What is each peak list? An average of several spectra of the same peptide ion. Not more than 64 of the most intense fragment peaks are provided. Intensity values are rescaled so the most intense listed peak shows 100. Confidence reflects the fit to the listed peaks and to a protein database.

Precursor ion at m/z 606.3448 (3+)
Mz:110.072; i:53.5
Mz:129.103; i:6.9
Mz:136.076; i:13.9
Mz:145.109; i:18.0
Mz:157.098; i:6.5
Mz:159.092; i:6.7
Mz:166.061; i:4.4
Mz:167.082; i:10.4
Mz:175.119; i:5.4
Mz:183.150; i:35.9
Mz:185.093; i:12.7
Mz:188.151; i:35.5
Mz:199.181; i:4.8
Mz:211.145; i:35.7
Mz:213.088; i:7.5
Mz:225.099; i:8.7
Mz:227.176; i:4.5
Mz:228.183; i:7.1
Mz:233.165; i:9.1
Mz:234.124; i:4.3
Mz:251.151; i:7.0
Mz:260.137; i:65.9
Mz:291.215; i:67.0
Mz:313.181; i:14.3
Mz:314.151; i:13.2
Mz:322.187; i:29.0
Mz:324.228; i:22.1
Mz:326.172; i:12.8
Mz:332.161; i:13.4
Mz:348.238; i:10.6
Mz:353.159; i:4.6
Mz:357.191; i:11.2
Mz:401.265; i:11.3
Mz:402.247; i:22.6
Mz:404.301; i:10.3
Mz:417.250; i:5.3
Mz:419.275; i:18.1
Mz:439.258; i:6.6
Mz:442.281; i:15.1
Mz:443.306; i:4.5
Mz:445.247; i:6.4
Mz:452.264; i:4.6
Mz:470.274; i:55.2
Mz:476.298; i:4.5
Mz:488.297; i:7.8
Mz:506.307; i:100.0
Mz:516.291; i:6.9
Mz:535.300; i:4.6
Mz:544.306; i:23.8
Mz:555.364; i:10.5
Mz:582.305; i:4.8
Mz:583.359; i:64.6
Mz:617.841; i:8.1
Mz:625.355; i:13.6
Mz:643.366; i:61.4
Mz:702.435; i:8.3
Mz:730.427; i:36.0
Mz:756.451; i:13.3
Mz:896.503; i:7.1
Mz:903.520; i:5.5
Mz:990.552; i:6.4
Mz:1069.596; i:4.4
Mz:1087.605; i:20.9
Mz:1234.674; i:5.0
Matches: {"(+144.10)-DPILFPSFIHSQK(+144.10)": "99%"}
Calculated monoisotopic mass: 1816.0127 Da | Share of listed intensity explained: 86% | Bond coverage: 12 of 12
Fragment ions: 291.215 -> y1; 419.275 -> y2; 506.307 -> y3; 643.366 -> y4; 322.187 -> y4^2; 756.451 -> y5; 903.520 -> y6; 452.264 -> y6^2; 990.552 -> y7; 1087.605 -> y8; 544.306 -> y8^2; 1234.674 -> y9; 617.841 -> y9^2; 260.137 -> b1; 357.191 -> b2; 470.274 -> b3; 583.359 -> b4; 730.427 -> b5; 401.265 -> y2-H2O; 402.247 -> y2-NH3; 488.297 -> y3-H2O; 625.355 -> y4-H2O; 313.181 -> y4-H2O^2; 1069.596 -> y8-H2O; 535.300 -> y8-H2O^2; 896.503 -> b7-H2O; 442.281 -> a3; 555.364 -> a4; 702.435 -> a5; 157.098 -> int. PS-CO; 167.082 -> int. PS-H2O; 183.150 -> int. PI-CO; 185.093 -> int. PS; 199.181 -> int. IL-CO; 211.145 -> int. PI; 225.099 -> int. HS; 227.176 -> int. IL; 251.151 -> int. IH; 314.151 -> int. FPS-H2O; 324.228 -> int. PIL; 332.161 -> int. FPS; 353.159 -> int. HSQ; 445.247 -> int. LFPS; 582.305 -> int. PSFIH; 110.072 -> imm. H; 145.109 -> cleaved tag

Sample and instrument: organism=Plasmodium falciparum. Tandem mass spectra were obtained by HCD.